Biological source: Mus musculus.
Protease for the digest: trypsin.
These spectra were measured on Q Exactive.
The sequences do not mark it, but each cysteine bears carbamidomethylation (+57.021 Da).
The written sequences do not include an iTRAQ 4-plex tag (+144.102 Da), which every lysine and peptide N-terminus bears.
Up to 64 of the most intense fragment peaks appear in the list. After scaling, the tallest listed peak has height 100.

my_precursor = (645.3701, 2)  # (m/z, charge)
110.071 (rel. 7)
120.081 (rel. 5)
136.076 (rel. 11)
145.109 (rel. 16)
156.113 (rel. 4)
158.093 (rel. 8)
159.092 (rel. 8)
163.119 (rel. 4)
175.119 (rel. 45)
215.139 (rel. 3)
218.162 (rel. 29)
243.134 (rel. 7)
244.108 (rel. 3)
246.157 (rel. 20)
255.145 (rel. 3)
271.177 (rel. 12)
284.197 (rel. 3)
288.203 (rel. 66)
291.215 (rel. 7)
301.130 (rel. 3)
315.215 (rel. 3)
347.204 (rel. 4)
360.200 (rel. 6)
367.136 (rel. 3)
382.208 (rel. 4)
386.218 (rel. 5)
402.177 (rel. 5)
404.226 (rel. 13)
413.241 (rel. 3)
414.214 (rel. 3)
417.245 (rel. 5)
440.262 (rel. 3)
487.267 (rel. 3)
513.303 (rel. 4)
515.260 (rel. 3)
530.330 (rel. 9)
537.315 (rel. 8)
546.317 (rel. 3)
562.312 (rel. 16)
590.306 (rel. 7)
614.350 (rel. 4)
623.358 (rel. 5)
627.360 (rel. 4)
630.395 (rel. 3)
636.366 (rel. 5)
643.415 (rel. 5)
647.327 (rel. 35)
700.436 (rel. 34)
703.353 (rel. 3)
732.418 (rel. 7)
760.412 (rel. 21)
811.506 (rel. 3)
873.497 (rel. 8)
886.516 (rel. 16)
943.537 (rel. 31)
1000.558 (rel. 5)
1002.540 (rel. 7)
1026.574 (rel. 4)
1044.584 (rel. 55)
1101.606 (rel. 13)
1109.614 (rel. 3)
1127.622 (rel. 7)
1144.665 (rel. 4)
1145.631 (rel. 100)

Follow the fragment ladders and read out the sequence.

Precursor at m/z 645.3701 and 2+, hence neutral mass 1288.726 Da.

y series, C-terminal end first, starting from the mass of water plus a proton (19.018):
y1 175.119: +156.101 = R
y2 288.203: +113.084 = L/I
y3 417.245: +129.042 = E
y4 530.330: +113.085 = L/I
y5 643.415: +113.085 = L/I
y6 700.436: +57.021 = G
y7 886.516: +186.080 = W
y8 943.537: +57.021 = G
y9 1044.584: +101.047 = T
From the final y ion to the whole peptide (MH+): 245.15 = T with the terminal +144.10

Take a proton (1.007) as the start and read the b series from the N-terminus:
b1 246.157: +245.150 = T with the terminal +144.10
b2 347.204: +101.047 = T
b3 404.226: +57.022 = G
b4 590.306: +186.080 = W
b5 647.327: +57.021 = G
b6 760.412: +113.085 = L/I
b7 873.497: +113.085 = L/I
b8 1002.540: +129.043 = E
What remains between the final b ion and the whole peptide (MH+, less water)? 269.18 = a mass that would fit L/I + R

The matched peptide reads TTGWGILEIR and has a calculated mass of 1288.726 Da. These steps cannot tell L from I.

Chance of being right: 99%
Ions assigned: y1 +R at 175.119, y2 +I at 288.203, y3 +E at 417.245, y4 +L at 530.330, y5 +I at 643.415, y6 +G at 700.436, y7 +W at 886.516, y8 +G at 943.537, y9 +T at 1044.584, b1 +T at 246.157, b2 +T at 347.204, b3 +G at 404.226, b4 +W at 590.306, b5 +G at 647.327, b6 +I at 760.412, b7 +L at 873.497, b8 +E at 1002.540, y1-NH3 at 158.093, y2-NH3 at 271.177, y4-NH3 at 513.303, y9-H2O at 1026.574, b3-H2O at 386.218, a1 at 218.162, a4 at 562.312, a6 at 732.418, precursor-H2O++ at 636.366, LE-CO internal at 215.139, LE internal at 243.134, GW internal at 244.108, GIL internal at 284.197, GWG internal at 301.130, TGWG internal at 402.177, GILE internal at 413.241, GWGI internal at 414.214, W immonium at 159.092, intact tag at 145.109